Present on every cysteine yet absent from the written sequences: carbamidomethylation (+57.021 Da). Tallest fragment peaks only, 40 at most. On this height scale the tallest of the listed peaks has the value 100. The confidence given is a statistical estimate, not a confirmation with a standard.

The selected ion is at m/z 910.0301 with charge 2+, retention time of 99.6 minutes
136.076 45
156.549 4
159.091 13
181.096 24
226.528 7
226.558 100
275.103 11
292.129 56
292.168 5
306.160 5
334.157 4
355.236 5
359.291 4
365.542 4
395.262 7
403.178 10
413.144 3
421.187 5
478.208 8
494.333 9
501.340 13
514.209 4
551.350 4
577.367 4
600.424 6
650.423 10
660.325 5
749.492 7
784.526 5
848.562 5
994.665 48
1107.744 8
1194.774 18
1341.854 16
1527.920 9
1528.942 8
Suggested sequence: YQWFSLPLALVGVVVK (probable)
Formula: C91H139N19O20; Calculated mass: 1818.0444 Da; Matched intensity: 59%; Precursor neutral mass: 1818.046 Da; Residues the ladder does not order: Y1-Q2, P7-L8, A9-V11, G12-K16
Identified fragments:
* 501.340 = y5
* 784.526 = y8
* 994.665 = y10
* 1107.744 = y11
* 1194.774 = y12
* 1341.854 = y13
* 1527.920 = y14
* 292.129 = b2
* 478.208 = b3
* 275.103 = b2-NH3
* 306.160 = WF-CO internal
* 334.157 = WF internal
* 355.236 = VGVV internal
* 395.262 = LPLA internal
* 403.178 = WFS-H2O internal
* 421.187 = WFS internal
* 494.333 = PLALV internal
* 136.076 = immonium Y
* 159.091 = immonium W

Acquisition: The sample was sourced from Fervidobacterium gondwanense DSM 13020. Sample conditions: strain: DSM 13020; genome: CP126501. Enzyme used for proteolysis: trypsin. Note that the instrument was Orbitrap Exploris 480.